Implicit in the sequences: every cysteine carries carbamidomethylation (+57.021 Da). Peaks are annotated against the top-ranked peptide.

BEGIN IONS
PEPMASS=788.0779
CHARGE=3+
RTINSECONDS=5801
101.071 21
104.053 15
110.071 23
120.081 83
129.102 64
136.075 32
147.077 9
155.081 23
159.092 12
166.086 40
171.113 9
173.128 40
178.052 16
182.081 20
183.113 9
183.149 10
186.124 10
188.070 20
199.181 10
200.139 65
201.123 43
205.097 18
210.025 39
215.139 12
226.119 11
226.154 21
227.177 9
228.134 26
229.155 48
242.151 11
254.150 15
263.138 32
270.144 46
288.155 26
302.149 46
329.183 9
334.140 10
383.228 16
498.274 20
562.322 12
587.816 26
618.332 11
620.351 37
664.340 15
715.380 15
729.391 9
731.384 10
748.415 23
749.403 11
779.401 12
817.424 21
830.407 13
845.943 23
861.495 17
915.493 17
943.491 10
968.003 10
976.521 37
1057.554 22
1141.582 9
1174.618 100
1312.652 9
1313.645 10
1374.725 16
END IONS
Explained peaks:
166.086	y1
620.351	y5
748.415	y6
861.495	y7
976.521	y8
845.943	y14++
968.003	y16++
731.384	y6-NH3
147.077	a2
254.150	internal PGV
498.274	internal PGVML
715.380	internal PKQDFV
101.071	Imm-Q
104.053	Imm-M
120.081	Imm-F
Best match: SSPGVMLPKQDFVDLQGQLRF
Posterior probability: 0.90
Modifications: none
Intensity explained: 25%
Cleavages seen: 7 of 20
Protein: Carnitine O-acetyltransferase (CRAT, P43155)
Taxon: Homo sapiens
Precursor neutral mass: 2361.212 Da
Stretches of unproven order: S1-V5, M6-L7, P8-V13, G17-R20

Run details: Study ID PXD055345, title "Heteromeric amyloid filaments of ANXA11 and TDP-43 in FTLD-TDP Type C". The material is from Homo sapiens. The sample: material: prefrontal cortex, sarkosyl-insoluble filament extract; clinical group: FTLD-TDP type C; extract: sarkosyl-insoluble, chymotrypsin digest; fraction: 2. Digestion was done with chymotrypsin. For these measurements the instrument was Q Exactive Plus and fragmentation was done by HCD.